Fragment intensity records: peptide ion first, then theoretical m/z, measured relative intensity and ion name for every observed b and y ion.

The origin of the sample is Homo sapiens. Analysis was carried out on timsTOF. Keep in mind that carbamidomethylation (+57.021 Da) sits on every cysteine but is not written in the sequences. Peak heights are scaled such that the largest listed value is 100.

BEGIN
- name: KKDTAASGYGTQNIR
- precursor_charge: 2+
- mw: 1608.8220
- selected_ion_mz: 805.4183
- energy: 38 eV
MZ  Relative intensity %  ion
544.3090  63  b5
688.3737  80  y6
759.3995  21  b8
851.4370  12  y7
908.4584  42  y8
995.4905  60  y9
1066.5276  100  y10
1137.5647  72  y11
1353.6393  59  y13
END

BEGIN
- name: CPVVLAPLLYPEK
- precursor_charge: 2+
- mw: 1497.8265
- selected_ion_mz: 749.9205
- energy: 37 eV
MZ  Relative intensity %  ion
258.0907  36  b2
357.1591  73  b3
373.2082  46  y3
456.2275  40  b4
536.2715  34  y4
569.3116  8  b5
640.3487  100  b6
649.3555  28  y5
762.4396  45  y6
859.4924  54  y7
930.5295  53  y8
1043.6135  67  y9
1126.6329  65  b10
1142.6820  21  y10
END

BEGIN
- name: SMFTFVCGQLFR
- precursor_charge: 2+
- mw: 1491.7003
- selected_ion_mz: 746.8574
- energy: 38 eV
MZ  Relative intensity %  ion
175.1190  55  y1
366.1482  89  b3
435.2714  36  y3
467.1959  38  b4
620.3515  68  y5
780.3821  100  y6
879.4506  54  y7
1026.5189  48  y8
1127.5667  64  y9
1274.6350  22  y10
END

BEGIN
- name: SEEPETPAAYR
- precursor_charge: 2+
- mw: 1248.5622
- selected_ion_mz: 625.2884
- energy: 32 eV
MZ  Relative intensity %  ion
217.0819  56  b2
338.1823  60  y2
346.1245  66  b3
409.2194  49  y3
480.2565  36  y4
577.3093  58  y5
673.2675  52  b6
678.3569  72  y6
807.3995  100  y7
904.4523  47  y8
1033.4949  35  y9
END

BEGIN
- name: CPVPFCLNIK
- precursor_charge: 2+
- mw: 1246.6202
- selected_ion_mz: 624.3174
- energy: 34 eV
MZ  Relative intensity %  ion
357.1591  100  b3
601.2803  10  b5
794.4229  42  y6
891.4757  72  y7
990.5441  27  y8
END